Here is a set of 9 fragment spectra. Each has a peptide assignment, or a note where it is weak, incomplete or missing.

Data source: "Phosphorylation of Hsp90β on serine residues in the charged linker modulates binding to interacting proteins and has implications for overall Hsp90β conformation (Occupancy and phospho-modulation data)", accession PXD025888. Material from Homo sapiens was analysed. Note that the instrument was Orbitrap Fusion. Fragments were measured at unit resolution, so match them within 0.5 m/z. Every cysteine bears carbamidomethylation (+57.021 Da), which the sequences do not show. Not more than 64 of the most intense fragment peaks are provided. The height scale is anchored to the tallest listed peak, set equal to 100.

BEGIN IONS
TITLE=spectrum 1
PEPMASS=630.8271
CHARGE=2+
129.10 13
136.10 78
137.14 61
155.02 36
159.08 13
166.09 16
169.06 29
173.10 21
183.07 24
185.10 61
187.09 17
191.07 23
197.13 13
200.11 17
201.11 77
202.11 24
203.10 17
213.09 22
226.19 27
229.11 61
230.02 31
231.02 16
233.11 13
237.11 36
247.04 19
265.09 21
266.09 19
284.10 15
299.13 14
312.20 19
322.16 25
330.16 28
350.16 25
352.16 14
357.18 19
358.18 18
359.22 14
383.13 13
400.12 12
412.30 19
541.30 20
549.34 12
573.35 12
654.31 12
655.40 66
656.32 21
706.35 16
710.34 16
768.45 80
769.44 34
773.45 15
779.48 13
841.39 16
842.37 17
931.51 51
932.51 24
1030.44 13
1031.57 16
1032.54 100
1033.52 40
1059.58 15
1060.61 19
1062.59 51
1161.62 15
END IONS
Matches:
  VETYLNENLR[Label:13C(6)15N(4)] (0.99)
Intensity explained: 47% | From protein: Structural maintenance of chromosomes protein 3 (SMC3, Q9UQE7)
Fragment matches:
  185.10 y1 +R[Label:13C(6)15N(4)]
  412.30 y3 +NL
  541.30 y4 +E
  655.40 y5 +N
  768.45 y6 +L
  931.51 y7 +Y
  1032.54 y8 +T
  1161.62 y9 +E
  229.11 b2 +VE
  330.16 b3 +T
  312.20 b3-H2O
  1059.58 b9-NH3
  201.11 a2
  136.10 immonium Y
  656.32 y5 isotope
  769.44 y6 isotope
  932.51 y7 isotope
  1033.52 y8 isotope

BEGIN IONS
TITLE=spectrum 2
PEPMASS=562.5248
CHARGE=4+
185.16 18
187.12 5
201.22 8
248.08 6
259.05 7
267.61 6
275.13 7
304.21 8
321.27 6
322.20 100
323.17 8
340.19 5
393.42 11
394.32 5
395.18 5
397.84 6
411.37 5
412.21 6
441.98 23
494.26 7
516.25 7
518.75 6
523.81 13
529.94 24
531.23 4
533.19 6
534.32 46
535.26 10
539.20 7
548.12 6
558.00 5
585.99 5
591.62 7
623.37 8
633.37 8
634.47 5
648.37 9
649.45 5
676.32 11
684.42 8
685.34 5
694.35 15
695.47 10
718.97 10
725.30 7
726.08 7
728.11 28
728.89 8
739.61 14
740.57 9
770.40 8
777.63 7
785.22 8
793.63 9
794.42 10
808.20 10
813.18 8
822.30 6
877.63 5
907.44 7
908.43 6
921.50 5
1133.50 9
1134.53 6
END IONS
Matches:
  K[Label:13C(6)15N(2)]EEVEAVSGEHHHHVPDHR[Label:13C(6)15N(4)] (0.99)
Intensity explained: 52% | From protein: Sarcoplasmic reticulum histidine-rich calcium-binding protein (HRC, P23327)
Fragment matches:
  185.16 y1 +R[Label:13C(6)15N(4)]
  322.20 y2 +H
  534.32 y4 +PD
  267.61 y4(2+)
  633.37 y5 +V
  770.40 y6 +H
  907.44 y7 +H
  684.42 y11(2+)
  728.11 y12(2+) +S
  777.63 y13(2+) +V
  877.63 y15(2+) +EA
  395.18 b3 +K[Label:13C(6)15N(2)]EE
  494.26 b4 +V
  623.37 b5 +E
  694.35 b6 +A
  739.61 b13(2+)
  808.20 b14(2+) +H
  304.21 y2-H2O
  516.25 y4-H2O
  718.97 y12-H2O(2+)
  676.32 b6-H2O
  535.26 y4 isotope

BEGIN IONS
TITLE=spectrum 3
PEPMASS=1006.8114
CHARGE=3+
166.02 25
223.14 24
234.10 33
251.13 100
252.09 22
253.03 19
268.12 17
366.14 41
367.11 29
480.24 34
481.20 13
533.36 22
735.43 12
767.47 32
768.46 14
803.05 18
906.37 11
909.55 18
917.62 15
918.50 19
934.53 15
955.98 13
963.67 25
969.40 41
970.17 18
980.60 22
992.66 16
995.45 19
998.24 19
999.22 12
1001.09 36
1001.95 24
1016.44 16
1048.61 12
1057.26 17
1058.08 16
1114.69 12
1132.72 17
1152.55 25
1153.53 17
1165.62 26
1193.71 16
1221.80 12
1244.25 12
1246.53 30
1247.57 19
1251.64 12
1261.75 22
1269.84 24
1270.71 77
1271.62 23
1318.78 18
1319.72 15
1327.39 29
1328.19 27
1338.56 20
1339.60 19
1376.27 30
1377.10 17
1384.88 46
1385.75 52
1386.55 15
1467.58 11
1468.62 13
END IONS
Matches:
  LHDNPLTDENK[Label:13C(6)15N(2)]EHEADTANMSDK[Label:13C(6)15N(2)]ELK[Label:13C(6)15N(2)] (0.99)
Intensity explained: 46% | From protein: N-alpha-acetyltransferase 15, NatA auxiliary subunit (NAA15, Q9BXJ9)
Fragment matches:
  268.12 y2 +LK[Label:13C(6)15N(2)]
  533.36 y4 +K[Label:13C(6)15N(2)]E
  735.43 y6 +SD
  980.60 y8 +NM
  1152.55 y10 +TA
  1338.56 y12 +AD
  1467.58 y13 +E
  803.05 y14(2+) +H
  992.66 y17(2+) +NK[Label:13C(6)15N(2)]E
  1057.26 y18(2+) +E
  1114.69 y19(2+) +D
  1221.80 y21(2+) +LT
  1327.39 y23(2+) +NP
  1384.88 y24(2+) +D
  969.40 y25(3+) +H
  251.13 b2 +LH
  366.14 b3 +D
  480.24 b4 +N
  906.37 b8
  1376.27 b24(2+)
  767.47 b13-H2O(2+)
  223.14 a2
  1001.09 parent-H2O(3+)
  481.20 b4 isotope
  1153.53 y10 isotope
  1339.60 y12 isotope
  1468.62 y13 isotope

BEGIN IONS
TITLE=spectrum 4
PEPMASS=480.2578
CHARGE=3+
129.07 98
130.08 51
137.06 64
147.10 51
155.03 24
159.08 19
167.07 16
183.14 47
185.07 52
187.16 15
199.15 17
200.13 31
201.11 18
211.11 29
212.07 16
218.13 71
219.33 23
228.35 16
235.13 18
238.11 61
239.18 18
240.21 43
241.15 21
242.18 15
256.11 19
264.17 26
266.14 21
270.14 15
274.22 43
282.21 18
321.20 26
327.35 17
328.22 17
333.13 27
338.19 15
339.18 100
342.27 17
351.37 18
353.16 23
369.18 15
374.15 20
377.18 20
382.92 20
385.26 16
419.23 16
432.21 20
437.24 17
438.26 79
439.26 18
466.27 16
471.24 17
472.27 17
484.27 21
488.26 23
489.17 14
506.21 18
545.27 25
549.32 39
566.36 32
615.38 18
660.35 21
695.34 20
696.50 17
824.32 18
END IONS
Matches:
  K[Label:13C(6)15N(2)]HPLMEEQVGPR[Label:13C(6)15N(4)] (0.99)
Intensity explained: 34% | From protein: Semaphorin-4C (SEMA4C, Q9C0C4)
Fragment matches:
  185.07 y1 +R[Label:13C(6)15N(4)]
  282.21 y2 +P
  339.18 y3 +G
  438.26 y4 +V
  566.36 y5 +Q
  695.34 y6 +E
  824.32 y7 +E
  274.22 b2 +K[Label:13C(6)15N(2)]H
  484.27 b4 +PL
  615.38 b5 +M
  437.24 b7(2+) +EE
  167.07 y1-H2O
  264.17 y2-H2O
  321.20 y3-H2O
  549.32 y5-NH3
  256.11 b2-H2O
  353.16 b3-H2O
  466.27 b4-H2O
  439.26 y4 isotope

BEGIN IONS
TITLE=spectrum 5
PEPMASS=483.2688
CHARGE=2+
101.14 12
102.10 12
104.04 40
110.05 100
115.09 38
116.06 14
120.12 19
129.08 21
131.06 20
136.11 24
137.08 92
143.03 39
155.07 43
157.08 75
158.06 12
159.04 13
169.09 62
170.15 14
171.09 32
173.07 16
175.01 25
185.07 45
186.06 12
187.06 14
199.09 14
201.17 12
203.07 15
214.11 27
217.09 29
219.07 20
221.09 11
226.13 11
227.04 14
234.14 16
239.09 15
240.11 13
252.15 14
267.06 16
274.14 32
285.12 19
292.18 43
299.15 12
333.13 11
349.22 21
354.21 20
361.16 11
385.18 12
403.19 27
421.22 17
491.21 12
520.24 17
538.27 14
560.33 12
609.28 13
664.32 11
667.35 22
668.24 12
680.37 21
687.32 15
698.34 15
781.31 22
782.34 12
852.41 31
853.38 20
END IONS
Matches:
  IANFVEHK[Label:13C(6)15N(2)] (0.99)
Intensity explained: 43% | From protein: SEC23-interacting protein (SEC23IP, Q9Y6Y8)
Fragment matches:
  155.07 y1 +K[Label:13C(6)15N(2)]
  292.18 y2 +H
  421.22 y3 +E
  520.24 y4 +V
  667.35 y5 +F
  781.31 y6 +N
  852.41 y7 +A
  185.07 b2 +IA
  299.15 b3 +N
  137.08 y1-H2O
  274.14 y2-H2O
  403.19 y3-H2O
  157.08 a2
  110.05 immonium H
  120.12 immonium F
  668.24 y5 isotope
  782.34 y6 isotope
  853.38 y7 isotope

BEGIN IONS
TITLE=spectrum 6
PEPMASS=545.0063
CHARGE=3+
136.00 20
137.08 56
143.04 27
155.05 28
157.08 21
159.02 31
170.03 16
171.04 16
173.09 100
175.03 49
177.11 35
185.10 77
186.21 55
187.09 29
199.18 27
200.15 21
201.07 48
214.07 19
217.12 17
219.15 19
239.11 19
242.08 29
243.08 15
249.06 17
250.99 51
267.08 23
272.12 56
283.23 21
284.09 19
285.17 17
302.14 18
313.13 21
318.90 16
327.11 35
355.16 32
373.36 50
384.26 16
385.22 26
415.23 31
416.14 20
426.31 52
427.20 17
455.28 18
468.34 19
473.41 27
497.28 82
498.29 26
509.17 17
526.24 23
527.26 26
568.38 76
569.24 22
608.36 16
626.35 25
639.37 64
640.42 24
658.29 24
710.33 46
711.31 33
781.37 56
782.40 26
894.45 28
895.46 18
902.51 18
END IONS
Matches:
  SLALLGALLAAAAAAAVR[Label:13C(6)15N(4)] (0.99)
Intensity explained: 44% | From protein: Selenoprotein N (SELENON, Q9NZV5)
Fragment matches:
  185.10 y1 +R[Label:13C(6)15N(4)]
  355.16 y3 +AV
  426.31 y4 +A
  497.28 y5 +A
  639.37 y7 +AA
  710.33 y8 +A
  781.37 y9 +A
  894.45 y10 +L
  201.07 b2 +SL
  272.12 b3 +A
  385.22 b4 +L
  626.35 b7 +LGA
  267.08 y2-NH3
  608.36 b7-H2O
  173.09 a2
  568.38 y6 or y13(2+)
  427.20 y4 isotope
  640.42 y7 isotope
  782.40 y9 isotope
  895.46 y10 isotope

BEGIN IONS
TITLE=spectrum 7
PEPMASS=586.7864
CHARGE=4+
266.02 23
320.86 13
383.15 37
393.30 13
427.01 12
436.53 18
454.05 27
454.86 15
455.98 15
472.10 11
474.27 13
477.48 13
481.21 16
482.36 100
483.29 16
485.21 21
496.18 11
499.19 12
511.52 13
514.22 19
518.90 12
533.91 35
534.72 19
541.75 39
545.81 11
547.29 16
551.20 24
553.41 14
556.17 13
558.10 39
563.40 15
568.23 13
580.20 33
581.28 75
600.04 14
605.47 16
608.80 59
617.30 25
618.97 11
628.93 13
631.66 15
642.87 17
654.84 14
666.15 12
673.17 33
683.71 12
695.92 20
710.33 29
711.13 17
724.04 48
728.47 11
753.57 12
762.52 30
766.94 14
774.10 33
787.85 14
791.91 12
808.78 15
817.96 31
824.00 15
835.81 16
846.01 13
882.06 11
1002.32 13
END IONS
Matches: none found

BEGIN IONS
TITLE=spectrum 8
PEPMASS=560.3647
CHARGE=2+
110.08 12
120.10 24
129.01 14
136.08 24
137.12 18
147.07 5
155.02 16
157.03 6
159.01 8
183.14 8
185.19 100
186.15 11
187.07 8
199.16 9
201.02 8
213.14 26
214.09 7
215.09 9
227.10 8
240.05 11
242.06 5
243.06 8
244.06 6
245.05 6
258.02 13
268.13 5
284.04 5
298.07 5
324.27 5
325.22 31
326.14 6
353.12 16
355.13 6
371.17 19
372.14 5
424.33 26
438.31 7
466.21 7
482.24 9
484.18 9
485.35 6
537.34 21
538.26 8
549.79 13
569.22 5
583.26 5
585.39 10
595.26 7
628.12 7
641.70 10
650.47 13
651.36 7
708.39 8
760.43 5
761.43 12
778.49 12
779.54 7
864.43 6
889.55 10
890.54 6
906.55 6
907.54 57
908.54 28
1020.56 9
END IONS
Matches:
  VIEQLLVGLK[Label:13C(6)15N(2)] (0.99)
Intensity explained: 48% | From protein: Tubulin-specific chaperone D (TBCD, Q9BTW9)
Fragment matches:
  155.02 y1 +K[Label:13C(6)15N(2)]
  268.13 y2 +L
  325.22 y3 +G
  424.33 y4 +V
  537.34 y5 +L
  650.47 y6 +L
  778.49 y7 +Q
  907.54 y8 +E
  1020.56 y9 +I
  213.14 b2 +VI
  583.26 b5 +EQL
  889.55 y8-H2O
  324.27 b3-H2O
  185.19 a2
  538.26 y5 isotope
  651.36 y6 isotope
  779.54 y7 isotope
  908.54 y8 isotope

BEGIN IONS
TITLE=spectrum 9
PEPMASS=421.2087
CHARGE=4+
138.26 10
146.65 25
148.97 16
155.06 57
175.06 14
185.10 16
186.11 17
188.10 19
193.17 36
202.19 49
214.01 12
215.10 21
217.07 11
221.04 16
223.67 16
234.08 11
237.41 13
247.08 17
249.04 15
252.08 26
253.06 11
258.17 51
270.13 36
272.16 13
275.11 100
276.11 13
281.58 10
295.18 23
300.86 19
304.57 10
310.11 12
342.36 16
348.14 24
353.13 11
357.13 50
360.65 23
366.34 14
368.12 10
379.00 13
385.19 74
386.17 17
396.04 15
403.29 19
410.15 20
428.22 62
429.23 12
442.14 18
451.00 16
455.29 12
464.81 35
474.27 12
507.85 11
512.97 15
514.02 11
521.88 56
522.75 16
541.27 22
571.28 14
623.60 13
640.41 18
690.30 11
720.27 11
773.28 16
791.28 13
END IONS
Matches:
  HHQASETHNVIASDK[Label:13C(6)15N(2)] (0.99)
Intensity explained: 50% | From protein: Zinc transporter ZIP9 (SLC39A9, Q9NUM3)
Fragment matches:
  155.06 y1 +K[Label:13C(6)15N(2)]
  270.13 y2 +D
  357.13 y3 +S
  428.22 y4 +A
  541.27 y5 +I
  640.41 y6 +V
  275.11 b2 +HH
  138.26 b2(2+)
  202.19 b3(2+) +Q
  474.27 b4 +A
  690.30 b6 +SE
  791.28 b7 +T
  464.81 b8(2+) +H
  521.88 b9(2+) +N
  571.28 b10(2+) +V
  252.08 y2-H2O
  410.15 y4-H2O
  385.19 b3-H2O
  247.08 a2
  773.28 b7-H2O or y14(2+)
  429.23 y4 isotope